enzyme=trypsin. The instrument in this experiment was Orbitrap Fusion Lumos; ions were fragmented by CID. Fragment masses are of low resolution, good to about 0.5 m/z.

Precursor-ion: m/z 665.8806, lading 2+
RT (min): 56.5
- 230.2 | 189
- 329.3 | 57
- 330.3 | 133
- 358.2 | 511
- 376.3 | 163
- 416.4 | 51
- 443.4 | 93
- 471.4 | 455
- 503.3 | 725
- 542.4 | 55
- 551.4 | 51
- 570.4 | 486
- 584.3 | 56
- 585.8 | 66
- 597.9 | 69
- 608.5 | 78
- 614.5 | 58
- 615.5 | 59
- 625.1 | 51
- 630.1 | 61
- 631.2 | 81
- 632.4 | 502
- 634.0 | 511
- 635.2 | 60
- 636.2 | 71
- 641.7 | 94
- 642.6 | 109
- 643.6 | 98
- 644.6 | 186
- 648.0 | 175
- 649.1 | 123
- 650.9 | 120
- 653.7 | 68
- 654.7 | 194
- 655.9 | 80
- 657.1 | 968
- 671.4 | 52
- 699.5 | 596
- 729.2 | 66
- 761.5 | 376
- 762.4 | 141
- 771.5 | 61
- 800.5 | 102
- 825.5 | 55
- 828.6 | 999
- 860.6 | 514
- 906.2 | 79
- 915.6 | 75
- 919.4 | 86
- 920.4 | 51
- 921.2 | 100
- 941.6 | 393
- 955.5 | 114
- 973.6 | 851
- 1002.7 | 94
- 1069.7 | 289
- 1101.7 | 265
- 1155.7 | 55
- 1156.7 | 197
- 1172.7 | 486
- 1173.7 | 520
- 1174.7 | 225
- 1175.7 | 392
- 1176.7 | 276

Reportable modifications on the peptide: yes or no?
Yes. Modification entry: a TMT 6/10/11-plex tag on the N-terminus.

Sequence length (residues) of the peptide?
Number of residues: 9.

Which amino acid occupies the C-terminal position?
R, arginine.

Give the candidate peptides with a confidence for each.
[TMT6plex]-QLVEELQSR, probability 99%

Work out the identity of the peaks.
330.3: a1
358.2: b1
443.4: a2
471.4: b2
503.3: y4
542.4: a3
570.4: b3
614.5: y5-H2O
615.5: y5-NH3
632.4: y5
657.1: precursor-H2O 2+
671.4: a4
699.5: b4
761.5: y6
762.4: y6 iso1
800.5: a5
828.6: b5
860.6: y7
941.6: b6
955.5: y8-H2O
973.6: y8
1069.7: b7
1156.7: b8

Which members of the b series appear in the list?
b1, b2, b3, b4, b5, b6, b7 and b8.

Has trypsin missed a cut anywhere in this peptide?
None present.

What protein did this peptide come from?
E3 ubiquitin-protein ligase MIB2 (MIB2, Q96AX9), residues 893 to 901.